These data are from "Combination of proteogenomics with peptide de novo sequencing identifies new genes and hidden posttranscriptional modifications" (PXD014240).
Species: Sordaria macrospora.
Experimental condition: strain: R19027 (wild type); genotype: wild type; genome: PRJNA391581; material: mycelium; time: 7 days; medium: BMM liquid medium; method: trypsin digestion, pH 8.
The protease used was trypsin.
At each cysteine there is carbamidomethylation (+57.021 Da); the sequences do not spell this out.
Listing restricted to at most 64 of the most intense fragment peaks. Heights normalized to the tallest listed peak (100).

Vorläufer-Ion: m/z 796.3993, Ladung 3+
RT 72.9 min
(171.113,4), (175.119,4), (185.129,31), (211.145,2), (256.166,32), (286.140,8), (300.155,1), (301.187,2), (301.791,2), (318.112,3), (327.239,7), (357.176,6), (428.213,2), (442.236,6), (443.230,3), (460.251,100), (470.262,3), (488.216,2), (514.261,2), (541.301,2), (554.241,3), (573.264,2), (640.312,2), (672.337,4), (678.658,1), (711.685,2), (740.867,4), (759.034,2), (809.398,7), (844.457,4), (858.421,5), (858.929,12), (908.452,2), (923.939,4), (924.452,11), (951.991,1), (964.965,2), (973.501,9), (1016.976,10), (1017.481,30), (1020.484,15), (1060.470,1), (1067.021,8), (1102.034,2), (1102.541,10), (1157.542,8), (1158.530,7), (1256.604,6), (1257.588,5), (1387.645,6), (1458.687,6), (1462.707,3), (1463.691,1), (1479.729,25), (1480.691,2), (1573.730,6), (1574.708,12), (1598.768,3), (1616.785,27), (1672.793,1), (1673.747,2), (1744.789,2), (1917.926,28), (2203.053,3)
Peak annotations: y1 at 175.119; y4 at 460.251; y7 at 844.457; y8 at 973.501; y12 at 1479.729; y13 at 1616.785; y14^2 at 858.421; y15^2 at 923.939; y16 at 1917.926; y17^2 at 1016.976; y19 at 2203.053; y19^2 at 1102.034; b2 at 185.129; b3 at 256.166; b5 at 470.262; b6 at 541.301; b7 at 672.337; b9 at 908.452; y4-H2O at 442.236; y4-NH3 at 443.230; y12-NH3 at 1462.707; y13-H2O at 1598.768; int AV at 171.113; int AVD at 286.140; int DAM at 318.112; int AAVD at 357.176; int DELR at 514.261
Best match: LAAVDAMVHPFFDELRDPSTR 0.99
PTMs: none | Elemental formula: C106H163N29O32S | Error: +0.9 ppm | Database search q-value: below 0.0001 | Species: Sordaria macrospora | Precursor neutral mass: 2386.176 Da